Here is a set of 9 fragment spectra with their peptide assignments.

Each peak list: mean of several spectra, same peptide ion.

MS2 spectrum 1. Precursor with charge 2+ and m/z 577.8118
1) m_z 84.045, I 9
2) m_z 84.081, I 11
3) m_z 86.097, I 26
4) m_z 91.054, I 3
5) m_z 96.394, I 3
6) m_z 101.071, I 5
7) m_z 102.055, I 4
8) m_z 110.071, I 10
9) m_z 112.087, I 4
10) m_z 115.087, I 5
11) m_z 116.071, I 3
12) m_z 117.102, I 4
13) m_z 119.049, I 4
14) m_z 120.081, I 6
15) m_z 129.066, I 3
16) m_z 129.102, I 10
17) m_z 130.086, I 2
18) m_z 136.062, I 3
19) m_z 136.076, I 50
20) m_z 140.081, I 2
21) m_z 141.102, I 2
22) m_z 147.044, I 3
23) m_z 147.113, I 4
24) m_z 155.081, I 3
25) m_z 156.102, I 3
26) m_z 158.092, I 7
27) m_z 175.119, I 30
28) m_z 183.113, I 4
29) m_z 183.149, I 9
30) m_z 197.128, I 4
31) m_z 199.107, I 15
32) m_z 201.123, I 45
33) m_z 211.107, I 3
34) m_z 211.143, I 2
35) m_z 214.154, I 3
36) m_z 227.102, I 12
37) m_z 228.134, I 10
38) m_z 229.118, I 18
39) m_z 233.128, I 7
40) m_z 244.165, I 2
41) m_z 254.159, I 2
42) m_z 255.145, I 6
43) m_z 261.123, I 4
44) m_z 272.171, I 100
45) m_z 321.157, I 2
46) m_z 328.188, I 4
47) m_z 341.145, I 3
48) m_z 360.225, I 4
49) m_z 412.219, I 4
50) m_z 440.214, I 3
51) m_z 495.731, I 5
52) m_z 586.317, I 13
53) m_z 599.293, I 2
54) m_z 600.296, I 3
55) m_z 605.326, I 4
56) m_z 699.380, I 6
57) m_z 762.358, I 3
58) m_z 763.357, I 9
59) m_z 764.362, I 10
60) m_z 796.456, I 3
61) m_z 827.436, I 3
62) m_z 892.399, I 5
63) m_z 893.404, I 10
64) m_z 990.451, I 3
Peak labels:
175.119 y1 +R
272.171 y2 +P
699.380 y6
827.436 y7 +Q
229.118 b2 +DI
328.188 b3 +V
158.092 y1-NH3
254.159 y2-H2O
255.145 y2-NH3
211.107 b2-H2O
201.123 a2
228.134 internal VQ
84.045 immonium Q-NH3
86.097 immonium L/I
101.071 immonium Q
112.087 immonium R-NH3
Peptide: DIVQLQADPR 99%
Formula: C49H83N15O17
Intensity explained: 49%

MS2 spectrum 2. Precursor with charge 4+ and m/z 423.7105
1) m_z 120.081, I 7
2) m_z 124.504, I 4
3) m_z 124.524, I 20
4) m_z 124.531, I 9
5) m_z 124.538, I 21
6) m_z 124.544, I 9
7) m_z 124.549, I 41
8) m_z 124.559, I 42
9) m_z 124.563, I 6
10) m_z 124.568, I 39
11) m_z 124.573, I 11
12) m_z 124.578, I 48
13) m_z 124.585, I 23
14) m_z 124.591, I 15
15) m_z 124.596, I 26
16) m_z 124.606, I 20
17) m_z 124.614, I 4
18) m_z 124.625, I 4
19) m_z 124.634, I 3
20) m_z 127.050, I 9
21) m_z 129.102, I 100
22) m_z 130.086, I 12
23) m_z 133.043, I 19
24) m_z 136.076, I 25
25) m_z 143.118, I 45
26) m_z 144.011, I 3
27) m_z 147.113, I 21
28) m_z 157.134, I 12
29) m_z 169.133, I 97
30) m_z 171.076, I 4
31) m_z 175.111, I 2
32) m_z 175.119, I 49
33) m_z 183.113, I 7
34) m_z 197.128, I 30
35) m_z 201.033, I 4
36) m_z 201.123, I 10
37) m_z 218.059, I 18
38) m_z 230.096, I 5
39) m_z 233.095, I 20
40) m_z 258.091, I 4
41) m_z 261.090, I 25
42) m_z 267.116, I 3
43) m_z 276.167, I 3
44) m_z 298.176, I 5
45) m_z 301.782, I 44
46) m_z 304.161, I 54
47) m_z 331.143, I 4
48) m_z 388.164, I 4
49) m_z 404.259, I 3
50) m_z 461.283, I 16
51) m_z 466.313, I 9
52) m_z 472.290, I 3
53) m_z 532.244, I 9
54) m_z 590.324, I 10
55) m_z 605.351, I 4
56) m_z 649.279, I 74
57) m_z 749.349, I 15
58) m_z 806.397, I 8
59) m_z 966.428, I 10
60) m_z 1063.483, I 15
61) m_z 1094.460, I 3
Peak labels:
175.119 y1 +R
404.259 y3 +TK
461.283 y4 +G
590.324 y5 +E
806.397 y7 +SE
966.428 y8 +C(cam)
1063.483 y9 +P
532.244 y9^2+
218.059 b2 +C(cam)G
331.143 b3 +I
388.164 b4 +G
133.043 a1
Peptide: C(cam)GIGIKPC(cam)SEEGTKR 90%
Formula: C68H118N22O24S2
Intensity explained: 14%

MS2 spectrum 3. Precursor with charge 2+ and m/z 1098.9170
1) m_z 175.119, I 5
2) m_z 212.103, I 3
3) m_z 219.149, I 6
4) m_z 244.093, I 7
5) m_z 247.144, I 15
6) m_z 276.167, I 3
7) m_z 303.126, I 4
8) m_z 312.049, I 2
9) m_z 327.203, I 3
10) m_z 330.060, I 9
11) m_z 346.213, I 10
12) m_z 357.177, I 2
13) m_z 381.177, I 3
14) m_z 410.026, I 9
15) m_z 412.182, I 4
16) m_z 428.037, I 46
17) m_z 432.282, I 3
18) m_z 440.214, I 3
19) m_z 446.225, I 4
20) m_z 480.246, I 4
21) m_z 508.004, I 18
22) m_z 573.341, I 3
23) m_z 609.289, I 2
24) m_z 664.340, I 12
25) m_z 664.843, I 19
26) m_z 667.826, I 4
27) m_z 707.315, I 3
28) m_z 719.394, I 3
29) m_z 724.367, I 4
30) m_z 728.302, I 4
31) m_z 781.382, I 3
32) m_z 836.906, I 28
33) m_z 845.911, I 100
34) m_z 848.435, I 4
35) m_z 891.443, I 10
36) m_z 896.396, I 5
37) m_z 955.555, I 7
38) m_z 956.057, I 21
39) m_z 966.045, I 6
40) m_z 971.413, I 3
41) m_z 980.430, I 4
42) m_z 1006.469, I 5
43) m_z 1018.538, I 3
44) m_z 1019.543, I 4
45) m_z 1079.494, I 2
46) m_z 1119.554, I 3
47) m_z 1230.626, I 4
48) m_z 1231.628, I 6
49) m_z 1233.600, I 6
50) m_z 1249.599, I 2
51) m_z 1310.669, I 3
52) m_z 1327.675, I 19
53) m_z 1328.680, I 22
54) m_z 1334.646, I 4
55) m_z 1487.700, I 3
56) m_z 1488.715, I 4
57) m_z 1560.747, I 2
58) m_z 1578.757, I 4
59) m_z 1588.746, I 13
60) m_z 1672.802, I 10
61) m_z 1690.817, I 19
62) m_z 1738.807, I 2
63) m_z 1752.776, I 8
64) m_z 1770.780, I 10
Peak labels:
432.282 y4
719.394 y7 +ATD
848.435 y8 +E
1018.538 y10 +AV
1230.626 y12 +PD
1327.675 y13 +P
664.340 y13^2+
1487.700 y14 +C(cam)
664.843 y13^2+ M+1
1019.543 y10 M+1
1231.628 y12 M+1
1328.680 y13 M+1
1488.715 y14 M+1
Peptide: C(pyrocam)GVS(ph)Y(ph)C(cam)PPDAVEATDTALK 90%
Intensity explained: 19%

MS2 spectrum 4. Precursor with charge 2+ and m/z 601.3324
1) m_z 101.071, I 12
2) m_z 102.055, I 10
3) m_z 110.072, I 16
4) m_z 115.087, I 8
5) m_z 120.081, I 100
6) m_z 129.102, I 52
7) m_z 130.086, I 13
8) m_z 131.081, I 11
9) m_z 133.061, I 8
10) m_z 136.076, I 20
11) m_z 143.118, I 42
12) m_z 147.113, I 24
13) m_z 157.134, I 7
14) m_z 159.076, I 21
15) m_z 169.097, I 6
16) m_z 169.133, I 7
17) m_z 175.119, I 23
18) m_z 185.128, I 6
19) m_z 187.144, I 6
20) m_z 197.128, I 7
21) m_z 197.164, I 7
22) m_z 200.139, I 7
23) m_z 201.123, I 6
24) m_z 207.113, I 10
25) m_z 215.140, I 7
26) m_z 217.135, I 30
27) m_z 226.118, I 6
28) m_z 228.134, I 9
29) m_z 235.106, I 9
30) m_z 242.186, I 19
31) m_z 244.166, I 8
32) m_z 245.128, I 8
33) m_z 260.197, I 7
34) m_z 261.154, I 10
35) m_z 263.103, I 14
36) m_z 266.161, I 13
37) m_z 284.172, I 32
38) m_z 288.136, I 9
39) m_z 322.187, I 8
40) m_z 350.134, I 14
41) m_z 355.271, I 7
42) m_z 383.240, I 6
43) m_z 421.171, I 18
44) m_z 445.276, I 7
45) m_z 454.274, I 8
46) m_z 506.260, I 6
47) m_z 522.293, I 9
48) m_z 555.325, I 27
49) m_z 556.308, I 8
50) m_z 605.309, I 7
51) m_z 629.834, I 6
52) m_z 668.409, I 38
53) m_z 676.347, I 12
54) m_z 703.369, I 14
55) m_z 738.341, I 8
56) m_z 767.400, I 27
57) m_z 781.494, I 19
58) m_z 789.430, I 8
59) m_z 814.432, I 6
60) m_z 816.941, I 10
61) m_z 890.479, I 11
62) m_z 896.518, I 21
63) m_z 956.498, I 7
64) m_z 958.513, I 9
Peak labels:
147.113 y1 +K
284.172 y2 +H
383.240 y3 +V
454.274 y4 +A
555.325 y5 +T
668.409 y6 +L
781.494 y7 +I
896.518 y8 +D
522.293 y9^2+ +F
159.076 b2 +AS
421.171 b4 +FD
129.102 y1-H2O
130.086 y1-NH3
266.161 y2-H2O
288.136 b3-H2O
131.081 a2
187.144 internal LT-CO
197.128 internal LT-H2O
207.113 internal SF-CO
215.140 internal LT
235.106 internal SF
263.103 internal FD
350.134 internal SFD
110.072 immonium H
120.081 immonium F
Peptide: ASFDILTAVHK 99%
Formula: C55H88N14O16
Intensity explained: 54%

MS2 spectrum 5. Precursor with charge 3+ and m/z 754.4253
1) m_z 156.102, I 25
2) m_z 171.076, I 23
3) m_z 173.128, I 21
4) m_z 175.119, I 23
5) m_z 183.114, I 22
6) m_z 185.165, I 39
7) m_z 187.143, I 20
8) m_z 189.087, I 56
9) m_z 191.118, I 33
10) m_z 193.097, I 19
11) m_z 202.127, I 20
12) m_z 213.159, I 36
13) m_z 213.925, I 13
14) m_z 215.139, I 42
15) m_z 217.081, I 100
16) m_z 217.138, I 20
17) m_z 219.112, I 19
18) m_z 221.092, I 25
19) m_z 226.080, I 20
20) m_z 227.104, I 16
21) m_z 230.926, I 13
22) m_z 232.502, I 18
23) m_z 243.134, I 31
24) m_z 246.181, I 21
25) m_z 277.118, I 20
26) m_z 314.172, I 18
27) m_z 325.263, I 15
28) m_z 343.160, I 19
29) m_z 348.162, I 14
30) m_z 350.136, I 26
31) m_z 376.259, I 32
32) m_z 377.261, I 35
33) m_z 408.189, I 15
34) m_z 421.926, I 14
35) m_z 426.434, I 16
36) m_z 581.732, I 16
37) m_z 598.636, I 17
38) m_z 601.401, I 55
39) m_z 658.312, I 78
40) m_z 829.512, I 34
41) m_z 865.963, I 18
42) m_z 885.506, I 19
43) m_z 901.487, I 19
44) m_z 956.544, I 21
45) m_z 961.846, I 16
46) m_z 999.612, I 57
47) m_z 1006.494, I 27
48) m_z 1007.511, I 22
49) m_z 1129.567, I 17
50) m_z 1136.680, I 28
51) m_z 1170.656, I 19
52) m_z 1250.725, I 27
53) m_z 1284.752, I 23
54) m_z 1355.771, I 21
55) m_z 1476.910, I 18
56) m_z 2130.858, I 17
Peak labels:
175.119 y1 +R
601.401 y5
829.512 y7 +LD
999.612 y9 +GL
1136.680 y10 +H
1250.725 y11 +N
1476.910 y13 +LL
343.160 b3 +DLN
Peptide: DLNQNSILLNHGLLDILSLR 90%
Formula: C99H169N29O31
Intensity explained: 18%

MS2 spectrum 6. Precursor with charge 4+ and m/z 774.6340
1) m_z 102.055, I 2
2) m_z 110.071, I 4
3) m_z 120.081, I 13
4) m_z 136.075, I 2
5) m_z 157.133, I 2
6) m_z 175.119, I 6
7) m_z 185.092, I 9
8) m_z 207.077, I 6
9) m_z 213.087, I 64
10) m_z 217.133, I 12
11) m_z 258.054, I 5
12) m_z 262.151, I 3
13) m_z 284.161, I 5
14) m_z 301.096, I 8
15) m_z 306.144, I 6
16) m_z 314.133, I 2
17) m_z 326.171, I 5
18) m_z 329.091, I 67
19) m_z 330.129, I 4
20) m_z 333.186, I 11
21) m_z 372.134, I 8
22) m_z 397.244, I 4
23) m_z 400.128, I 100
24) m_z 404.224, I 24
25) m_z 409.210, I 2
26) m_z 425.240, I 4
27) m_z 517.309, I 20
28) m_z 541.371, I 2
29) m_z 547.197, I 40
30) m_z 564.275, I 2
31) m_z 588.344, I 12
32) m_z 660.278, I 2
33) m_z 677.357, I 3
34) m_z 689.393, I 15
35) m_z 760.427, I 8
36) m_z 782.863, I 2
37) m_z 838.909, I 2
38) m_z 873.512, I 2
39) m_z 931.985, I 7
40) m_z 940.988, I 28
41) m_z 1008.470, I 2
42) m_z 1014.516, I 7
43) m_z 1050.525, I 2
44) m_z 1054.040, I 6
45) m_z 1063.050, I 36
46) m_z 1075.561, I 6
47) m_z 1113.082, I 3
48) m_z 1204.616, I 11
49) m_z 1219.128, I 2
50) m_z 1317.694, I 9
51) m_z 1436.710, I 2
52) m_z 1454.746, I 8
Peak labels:
175.119 y1 +R
262.151 y2 +S
333.186 y3 +A
404.224 y4 +A
517.309 y5 +L
588.344 y6 +A
689.393 y7 +T
760.427 y8 +A
873.512 y9 +L
1075.561 y11 +SD
1204.616 y12 +E
1317.694 y13 +L
1454.746 y14 +H
940.988 y18^2+
1014.516 y19^2+ +F
1063.050 y20^2+ +P
258.054 b2 +C(pyrocam)N
329.091 b3 +A
400.128 b4 +A
547.197 b5 +F
660.278 b6 +L
931.985 y18-H2O^2+
1054.040 y20-H2O^2+
301.096 a3
372.134 a4
185.092 internal PD-CO
213.087 internal PD
314.133 internal PDT
326.171 internal LPD
409.210 internal PDVP
425.240 internal LPDV
564.275 internal PDTLH
677.357 internal PDTLHL
102.055 immonium E
110.071 immonium H
120.081 immonium F
Peptide: C(pyrocam)NAAFLPDVPFPDTLHLESDLATALAASR 99%
Intensity explained: 91%

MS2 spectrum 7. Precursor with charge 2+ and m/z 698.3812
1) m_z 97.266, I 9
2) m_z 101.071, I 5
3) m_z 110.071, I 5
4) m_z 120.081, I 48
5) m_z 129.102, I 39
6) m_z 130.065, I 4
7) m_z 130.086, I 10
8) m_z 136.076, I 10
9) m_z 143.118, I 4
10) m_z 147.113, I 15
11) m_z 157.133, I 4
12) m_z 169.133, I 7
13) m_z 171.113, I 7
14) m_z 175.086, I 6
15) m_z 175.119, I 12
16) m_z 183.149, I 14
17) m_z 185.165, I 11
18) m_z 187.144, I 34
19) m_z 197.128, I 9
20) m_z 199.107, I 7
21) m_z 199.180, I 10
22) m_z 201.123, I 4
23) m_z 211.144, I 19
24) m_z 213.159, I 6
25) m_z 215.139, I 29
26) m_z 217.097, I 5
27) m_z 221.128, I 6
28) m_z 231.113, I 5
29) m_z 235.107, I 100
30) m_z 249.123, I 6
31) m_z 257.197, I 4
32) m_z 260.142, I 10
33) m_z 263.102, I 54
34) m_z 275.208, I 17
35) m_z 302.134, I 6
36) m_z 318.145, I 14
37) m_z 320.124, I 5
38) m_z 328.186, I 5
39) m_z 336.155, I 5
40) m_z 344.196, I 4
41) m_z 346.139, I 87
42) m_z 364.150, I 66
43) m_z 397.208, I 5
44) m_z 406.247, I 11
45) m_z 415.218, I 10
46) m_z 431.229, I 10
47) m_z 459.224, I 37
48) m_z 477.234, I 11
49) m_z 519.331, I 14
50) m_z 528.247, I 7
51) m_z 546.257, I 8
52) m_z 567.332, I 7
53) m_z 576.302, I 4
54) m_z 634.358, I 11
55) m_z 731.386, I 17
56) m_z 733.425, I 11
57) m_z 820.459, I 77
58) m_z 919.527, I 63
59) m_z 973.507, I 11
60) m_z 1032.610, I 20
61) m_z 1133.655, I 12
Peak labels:
147.113 y1 +K
275.208 y2 +K
406.247 y3 +M
519.331 y4 +L
634.358 y5 +D
733.425 y6 +V
820.459 y7 +S
919.527 y8 +V
1032.610 y9 +L
1133.655 y10 +T
567.332 y10^2+
263.102 b2 +DF
364.150 b3 +T
477.234 b4 +L
576.302 b5 +V
129.102 y1-H2O
130.086 y1-NH3
257.197 y2-H2O
346.139 b3-H2O
459.224 b4-H2O
235.107 a2
336.155 a3
185.165 internal LV-CO
187.144 internal TL-CO
197.128 internal TL-H2O
213.159 internal LV
215.139 internal TL
221.128 internal FT-CO
231.113 internal FT-H2O
249.123 internal FT
260.142 internal MK
302.134 internal SVD
328.186 internal VDL
415.218 internal SVDL
120.081 immonium F
Peptide: DFTLVSVDLMKK 99%
Formula: C63H106N14O19S
Intensity explained: 80%

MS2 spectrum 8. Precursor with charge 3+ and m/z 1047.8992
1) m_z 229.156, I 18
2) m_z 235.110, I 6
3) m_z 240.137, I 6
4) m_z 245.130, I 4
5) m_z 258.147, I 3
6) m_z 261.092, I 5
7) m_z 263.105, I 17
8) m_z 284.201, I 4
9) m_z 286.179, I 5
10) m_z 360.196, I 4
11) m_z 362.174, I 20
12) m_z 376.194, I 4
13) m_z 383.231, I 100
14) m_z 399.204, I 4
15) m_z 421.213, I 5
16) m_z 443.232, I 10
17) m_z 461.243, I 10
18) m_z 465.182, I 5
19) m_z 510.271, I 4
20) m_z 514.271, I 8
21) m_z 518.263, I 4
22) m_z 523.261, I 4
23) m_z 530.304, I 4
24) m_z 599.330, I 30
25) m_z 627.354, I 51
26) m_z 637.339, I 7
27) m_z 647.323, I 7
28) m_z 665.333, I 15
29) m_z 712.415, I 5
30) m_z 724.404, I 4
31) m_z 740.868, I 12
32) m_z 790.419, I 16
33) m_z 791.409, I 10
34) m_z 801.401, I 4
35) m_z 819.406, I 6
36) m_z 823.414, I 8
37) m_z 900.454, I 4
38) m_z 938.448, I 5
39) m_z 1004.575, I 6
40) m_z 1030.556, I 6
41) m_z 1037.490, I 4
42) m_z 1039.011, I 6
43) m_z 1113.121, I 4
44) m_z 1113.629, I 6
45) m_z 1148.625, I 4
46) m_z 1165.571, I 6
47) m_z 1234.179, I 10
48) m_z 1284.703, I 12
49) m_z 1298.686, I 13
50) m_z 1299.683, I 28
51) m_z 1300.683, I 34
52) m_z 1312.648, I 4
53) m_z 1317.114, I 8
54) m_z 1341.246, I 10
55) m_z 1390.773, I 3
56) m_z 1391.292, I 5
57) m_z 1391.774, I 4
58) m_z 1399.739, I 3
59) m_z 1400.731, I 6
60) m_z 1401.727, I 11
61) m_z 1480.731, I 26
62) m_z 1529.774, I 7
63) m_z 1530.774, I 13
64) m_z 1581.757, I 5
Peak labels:
1113.121 y19^2+
1148.625 y20^2+ +A
1234.179 y22^2+ +GN
1284.703 y23^2+ +T
1341.246 y24^2+ +L
1390.773 y25^2+ +V
263.105 b2 +DF
362.174 b3 +V
461.243 b4 +V
229.156 y2-NH3
443.232 b4-H2O
900.454 b9-NH3
235.110 a2
1113.629 y19^2+ M+1
1391.292 y25^2+ M+1
1391.774 y25^2+ M+2
Peptide: DFVVLTGNAYLQQVDSNIKGDKITYLVK 90%
Formula: C143H229N35O44
Intensity explained: 21%

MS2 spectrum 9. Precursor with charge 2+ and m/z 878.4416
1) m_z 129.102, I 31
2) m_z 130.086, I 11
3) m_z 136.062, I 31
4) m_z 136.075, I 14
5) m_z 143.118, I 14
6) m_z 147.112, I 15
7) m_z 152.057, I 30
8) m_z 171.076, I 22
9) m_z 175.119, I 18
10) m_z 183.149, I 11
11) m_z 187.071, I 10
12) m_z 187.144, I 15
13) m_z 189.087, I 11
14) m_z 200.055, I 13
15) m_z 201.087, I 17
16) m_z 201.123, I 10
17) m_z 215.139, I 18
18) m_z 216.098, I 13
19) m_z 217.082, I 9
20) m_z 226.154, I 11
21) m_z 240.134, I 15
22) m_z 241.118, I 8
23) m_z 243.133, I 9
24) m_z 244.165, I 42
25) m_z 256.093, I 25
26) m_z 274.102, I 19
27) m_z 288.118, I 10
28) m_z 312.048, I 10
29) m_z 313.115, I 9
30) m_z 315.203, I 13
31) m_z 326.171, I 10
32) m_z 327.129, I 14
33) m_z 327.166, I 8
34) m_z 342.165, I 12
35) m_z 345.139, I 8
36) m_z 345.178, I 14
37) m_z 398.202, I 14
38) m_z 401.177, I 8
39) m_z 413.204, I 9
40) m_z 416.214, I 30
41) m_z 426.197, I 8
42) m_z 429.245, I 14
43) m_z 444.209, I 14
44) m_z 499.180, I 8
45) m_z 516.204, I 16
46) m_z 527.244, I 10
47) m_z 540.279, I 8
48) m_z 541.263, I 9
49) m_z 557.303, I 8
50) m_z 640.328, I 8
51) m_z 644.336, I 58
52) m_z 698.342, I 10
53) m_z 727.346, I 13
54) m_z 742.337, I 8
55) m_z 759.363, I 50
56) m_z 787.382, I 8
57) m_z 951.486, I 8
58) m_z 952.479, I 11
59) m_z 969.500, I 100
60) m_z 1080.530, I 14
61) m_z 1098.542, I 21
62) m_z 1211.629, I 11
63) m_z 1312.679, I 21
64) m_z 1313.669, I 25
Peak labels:
147.112 y1 +K
244.165 y2 +P
315.203 y3 +A
429.245 y4 +N
557.303 y5 +Q
644.336 y6 +S
759.363 y7 +N(deam)
969.500 y9 +PI
1098.542 y10 +E
1211.629 y11 +L
1312.679 y12 +T
187.071 b2 +AN(deam)
288.118 b3 +T
345.139 b4 +G
444.209 b5 +V
787.382 b8 +TLE
129.102 y1-H2O
130.086 y1-NH3
226.154 y2-H2O
540.279 y5-NH3
742.337 y7-NH3
951.486 y9-H2O
952.479 y9-NH3
1080.530 y10-H2O
541.263 y10-NH3^2+
327.129 b4-H2O
426.197 b5-H2O
527.244 b6-H2O
640.328 b7-H2O
416.214 a5
187.144 internal TL-CO
189.087 internal N(deam)T-CO
201.123 internal VT
215.139 internal TL
216.098 internal SQ
217.082 internal N(deam)T
243.133 internal LE
256.093 internal N(deam)TG-H2O
274.102 internal N(deam)TG
326.171 internal PIN(deam)
401.177 internal SQNA
413.204 internal PIN(deam)S
1313.669 y12 M+1
Peptide: AN(deam)TGVTLEPIN(deam)SQNAPK 99%
Formula: C74H122N20O29
Intensity explained: 71%

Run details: The analysed material came from Escherichia coli. Dissociation method: HCD.